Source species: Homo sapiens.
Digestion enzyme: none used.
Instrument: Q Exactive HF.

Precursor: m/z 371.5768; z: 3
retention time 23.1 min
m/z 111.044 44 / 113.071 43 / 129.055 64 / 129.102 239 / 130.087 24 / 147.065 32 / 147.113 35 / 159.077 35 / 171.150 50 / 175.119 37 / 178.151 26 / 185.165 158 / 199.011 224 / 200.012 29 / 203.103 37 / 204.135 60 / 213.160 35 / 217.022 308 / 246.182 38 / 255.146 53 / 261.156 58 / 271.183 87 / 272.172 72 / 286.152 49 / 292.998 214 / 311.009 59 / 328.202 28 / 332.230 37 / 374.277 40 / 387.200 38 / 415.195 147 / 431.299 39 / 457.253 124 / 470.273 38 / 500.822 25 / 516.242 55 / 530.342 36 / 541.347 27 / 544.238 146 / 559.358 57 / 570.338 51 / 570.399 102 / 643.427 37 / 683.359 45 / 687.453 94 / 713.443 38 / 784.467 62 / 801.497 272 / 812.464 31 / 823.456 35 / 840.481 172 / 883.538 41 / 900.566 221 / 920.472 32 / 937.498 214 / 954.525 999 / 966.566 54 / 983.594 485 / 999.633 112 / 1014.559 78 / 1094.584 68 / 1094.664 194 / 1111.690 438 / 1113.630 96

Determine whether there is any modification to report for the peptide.
None to report.

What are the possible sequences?
IVVNKQVKGK (0.99)

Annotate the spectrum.
147.113 (y1+), 204.135 (y2+), 332.230 (y3+), 431.299 (y4+), 559.358 (y5+), 687.453 (y6+), 801.497 (y7+), 900.566 (y8+), 999.633 (y9+), 213.160 (b2+), 129.102 (y1-H2O+), 130.087 (y1-NH3+), 784.467 (y7-NH3+), 883.538 (y8-NH3+), 185.165 (a2+)

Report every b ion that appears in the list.
b2.

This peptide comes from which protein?
Large ribosomal subunit protein eL21 (RPL21, P46778), residues 74 to 83.